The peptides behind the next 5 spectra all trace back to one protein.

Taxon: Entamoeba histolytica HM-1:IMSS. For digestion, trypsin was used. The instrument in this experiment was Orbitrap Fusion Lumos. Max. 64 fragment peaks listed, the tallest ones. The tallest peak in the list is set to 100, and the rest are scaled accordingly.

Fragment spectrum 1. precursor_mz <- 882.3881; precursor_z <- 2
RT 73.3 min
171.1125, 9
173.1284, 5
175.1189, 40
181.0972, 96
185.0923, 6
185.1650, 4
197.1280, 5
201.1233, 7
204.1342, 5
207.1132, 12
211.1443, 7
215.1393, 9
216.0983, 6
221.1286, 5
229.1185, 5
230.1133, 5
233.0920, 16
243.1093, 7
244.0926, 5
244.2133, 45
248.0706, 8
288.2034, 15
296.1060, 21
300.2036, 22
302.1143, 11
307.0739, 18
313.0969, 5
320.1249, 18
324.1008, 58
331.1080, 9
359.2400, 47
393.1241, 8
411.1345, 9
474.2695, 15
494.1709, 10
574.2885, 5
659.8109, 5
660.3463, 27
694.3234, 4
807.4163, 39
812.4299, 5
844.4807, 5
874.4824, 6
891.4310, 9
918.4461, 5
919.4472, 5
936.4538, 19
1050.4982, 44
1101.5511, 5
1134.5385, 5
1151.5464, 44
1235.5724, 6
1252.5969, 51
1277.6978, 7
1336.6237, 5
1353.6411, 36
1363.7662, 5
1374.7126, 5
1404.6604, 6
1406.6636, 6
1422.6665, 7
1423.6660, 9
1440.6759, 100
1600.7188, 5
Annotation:
- 175.1189: y1+
- 288.2034: y2+
- 359.2400: y3+
- 474.2695: y4+
- 660.3463: y5+
- 807.4163: y6+
- 936.4538: y7+
- 1050.4982: y8+
- 1151.5464: y9+
- 1252.5969: y10+
- 1353.6411: y11+
- 1440.6759: y12+
- 1600.7188: y13+
- 324.1008: b2+
- 411.1345: b3+
- 918.4461: y7-H2O+
- 1235.5724: y10-NH3+
- 1336.6237: y11-NH3+
- 1422.6665: y12-H2O+
- 393.1241: b3-H2O+
- 494.1709: b4-H2O+
- 296.1060: a2+
- 216.0983: int(TN)
- 244.0926: int(NE)
- 248.0706: int(C(+57.02)S)
- 302.1143: int(WD)
- 919.4472: y7-H2O+ iso1
- 1423.6660: y12-H2O+ iso1
Peptide call: YC(+57.02)STTTNEFWDALR (very high)

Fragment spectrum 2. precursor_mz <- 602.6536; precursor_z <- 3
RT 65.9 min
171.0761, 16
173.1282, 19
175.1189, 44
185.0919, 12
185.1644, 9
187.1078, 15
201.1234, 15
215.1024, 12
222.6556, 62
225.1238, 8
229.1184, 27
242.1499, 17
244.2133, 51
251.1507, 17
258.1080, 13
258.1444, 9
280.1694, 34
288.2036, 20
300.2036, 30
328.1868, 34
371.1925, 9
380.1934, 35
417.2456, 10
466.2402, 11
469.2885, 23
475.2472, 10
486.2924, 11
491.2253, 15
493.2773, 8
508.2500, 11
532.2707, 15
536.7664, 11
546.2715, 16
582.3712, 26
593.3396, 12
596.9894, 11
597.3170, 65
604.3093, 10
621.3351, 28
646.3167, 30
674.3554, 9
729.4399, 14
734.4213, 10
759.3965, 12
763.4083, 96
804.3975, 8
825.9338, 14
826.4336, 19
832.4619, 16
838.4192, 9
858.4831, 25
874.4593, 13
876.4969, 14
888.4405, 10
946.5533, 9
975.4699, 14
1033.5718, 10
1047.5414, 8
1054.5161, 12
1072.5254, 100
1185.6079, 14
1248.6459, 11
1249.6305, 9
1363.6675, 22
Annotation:
- 175.1189: y1+
- 288.2036: y2+
- 417.2456: y3+
- 532.2707: y4+
- 646.3167: y5+
- 759.3965: y6+
- 888.4405: y7+
- 975.4699: y8+
- 1072.5254: y9+
- 536.7664: y9++
- 1185.6079: y10+
- 242.1499: b2+
- 371.1925: b3+
- 621.3351: b5+
- 734.4213: b6+
- 1047.5414: b9+
- 1054.5161: y9-H2O+
- 838.4192: y14-NH3++
- 225.1238: b2-NH3+
- 604.3093: b5-NH3+
- 593.3396: a5+
- 380.1934: int(ELH)
- 493.2773: int(ELHL)
- 508.2500: int(QELH)
Peptide call: IQELHLPSELNDELR (very high)

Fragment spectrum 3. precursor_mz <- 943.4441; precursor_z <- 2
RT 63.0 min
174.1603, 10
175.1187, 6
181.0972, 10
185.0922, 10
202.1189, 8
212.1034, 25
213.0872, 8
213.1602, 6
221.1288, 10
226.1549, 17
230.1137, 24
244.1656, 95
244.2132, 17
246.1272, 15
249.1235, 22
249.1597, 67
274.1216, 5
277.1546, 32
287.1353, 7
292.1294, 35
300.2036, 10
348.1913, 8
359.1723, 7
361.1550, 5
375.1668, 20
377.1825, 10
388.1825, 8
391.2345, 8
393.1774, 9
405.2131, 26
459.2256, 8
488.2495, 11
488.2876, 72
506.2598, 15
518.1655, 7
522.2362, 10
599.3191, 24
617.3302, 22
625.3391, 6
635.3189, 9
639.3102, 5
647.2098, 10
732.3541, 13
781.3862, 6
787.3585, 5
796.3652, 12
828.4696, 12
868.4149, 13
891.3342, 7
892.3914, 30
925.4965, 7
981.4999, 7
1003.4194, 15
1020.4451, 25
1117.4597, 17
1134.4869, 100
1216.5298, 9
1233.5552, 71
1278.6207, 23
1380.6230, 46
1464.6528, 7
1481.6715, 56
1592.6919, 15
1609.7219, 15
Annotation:
- 244.1656: y2+
- 391.2345: y3+
- 488.2876: y4+
- 617.3302: y5+
- 732.3541: y6+
- 892.3914: y7+
- 1020.4451: y8+
- 1134.4869: y9+
- 1233.5552: y10+
- 1380.6230: y11+
- 1481.6715: y12+
- 1609.7219: y13+
- 277.1546: b2+
- 405.2131: b3+
- 506.2598: b4+
- 226.1549: y2-H2O+
- 599.3191: y5-H2O+
- 1003.4194: y8-NH3+
- 1117.4597: y9-NH3+
- 1216.5298: y10-NH3+
- 1464.6528: y12-NH3+
- 1592.6919: y13-NH3+
- 796.3652: y13-H2O++
- 388.1825: b3-NH3+
- 488.2495: b4-H2O+
- 635.3189: b5-H2O+
- 249.1597: a2+
- 202.1189: int(QT-CO)
- 212.1034: int(QT-H2O)
- 221.1288: int(TF-CO)
- 230.1137: int(QT)
- 249.1235: int(TF)
- 292.1294: int(YQ)
- 348.1913: int(TFV)
- 359.1723: int(QTF-H2O)
- 375.1668: int(YQT-H2O)
- 377.1825: int(QTF)
- 393.1774: int(YQT)
- 518.1655: int(NQC(+57.02)D)
Peptide call: IYQTFVNQC(+57.02)DEPFPK (very high)

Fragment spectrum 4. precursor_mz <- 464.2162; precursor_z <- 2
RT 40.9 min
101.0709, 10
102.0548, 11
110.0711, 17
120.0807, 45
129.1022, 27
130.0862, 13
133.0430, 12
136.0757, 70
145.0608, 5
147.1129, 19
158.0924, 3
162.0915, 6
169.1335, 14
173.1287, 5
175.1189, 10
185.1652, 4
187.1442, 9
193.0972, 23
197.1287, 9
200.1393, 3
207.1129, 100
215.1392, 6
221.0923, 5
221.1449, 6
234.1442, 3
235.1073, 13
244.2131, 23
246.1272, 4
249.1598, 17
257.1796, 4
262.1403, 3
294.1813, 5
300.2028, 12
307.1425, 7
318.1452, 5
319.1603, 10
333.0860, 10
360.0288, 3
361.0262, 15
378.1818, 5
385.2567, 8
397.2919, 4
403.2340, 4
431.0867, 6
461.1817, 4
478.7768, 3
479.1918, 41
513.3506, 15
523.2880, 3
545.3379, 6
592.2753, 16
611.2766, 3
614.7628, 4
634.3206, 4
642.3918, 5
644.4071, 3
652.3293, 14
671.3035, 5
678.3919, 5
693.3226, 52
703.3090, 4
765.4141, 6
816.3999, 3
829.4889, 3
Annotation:
- 147.1129: y1+
- 262.1403: y2+
- 319.1603: y3+
- 479.1918: y4+
- 592.2753: y5+
- 693.3226: y6+
- 235.1073: b2+
- 129.1022: y1-H2O+
- 130.0862: y1-NH3+
- 461.1817: y4-H2O+
- 318.1452: b3-H2O+
- 207.1129: a2+
- 187.1442: int(TI-CO)
- 197.1287: int(TI-H2O)
- 215.1392: int(TI)
- 333.0860: int(C(+57.02)GD)
- 120.0807: F immonium
- 133.0430: C(cam) immonium
Peptide call: SFTIC(+57.02)GDK (very high)

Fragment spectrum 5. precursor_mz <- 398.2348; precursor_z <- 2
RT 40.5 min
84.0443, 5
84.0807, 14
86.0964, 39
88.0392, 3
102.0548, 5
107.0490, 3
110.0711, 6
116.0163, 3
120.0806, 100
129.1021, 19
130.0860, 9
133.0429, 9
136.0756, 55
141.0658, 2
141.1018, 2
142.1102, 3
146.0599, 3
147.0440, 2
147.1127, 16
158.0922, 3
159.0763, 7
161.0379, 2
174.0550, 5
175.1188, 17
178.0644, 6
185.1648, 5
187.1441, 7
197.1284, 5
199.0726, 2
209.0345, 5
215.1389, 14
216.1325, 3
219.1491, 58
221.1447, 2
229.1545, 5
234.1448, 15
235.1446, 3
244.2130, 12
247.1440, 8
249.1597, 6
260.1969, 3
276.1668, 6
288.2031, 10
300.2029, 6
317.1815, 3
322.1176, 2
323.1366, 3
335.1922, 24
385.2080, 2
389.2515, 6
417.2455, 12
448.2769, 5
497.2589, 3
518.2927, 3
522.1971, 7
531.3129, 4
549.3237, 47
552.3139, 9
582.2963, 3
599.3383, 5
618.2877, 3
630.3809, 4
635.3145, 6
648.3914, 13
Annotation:
- 147.1127: y1+
- 234.1448: y2+
- 335.1922: y3+
- 448.2769: y4+
- 549.3237: y5+
- 648.3914: y6+
- 247.1440: b2+
- 129.1021: y1-H2O+
- 130.0860: y1-NH3+
- 216.1325: y2-H2O+
- 317.1815: y3-H2O+
- 531.3129: y5-H2O+
- 630.3809: y6-H2O+
- 219.1491: a2+
- 187.1441: int(TL-CO)
- 197.1284: int(TL-H2O)
- 215.1389: int(TL)
- 84.0807: K-NH3 immonium
- 86.0964: L/I immonium
- 120.0806: F immonium
Peptide call: FVTLTSK (very high)

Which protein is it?
Ras GTPase-activating protein, putative (EHI_182780, C4LV59).

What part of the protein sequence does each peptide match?
YCSTTTNEFWDALR (34-47), IYQTFVNQCDEPFPK (220-234), SFTICGDK (396-403), IQELHLPSELNDELR (435-449), FVTLTSK (452-458).

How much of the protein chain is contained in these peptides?
Covered: 59 of 571 residues = 10%.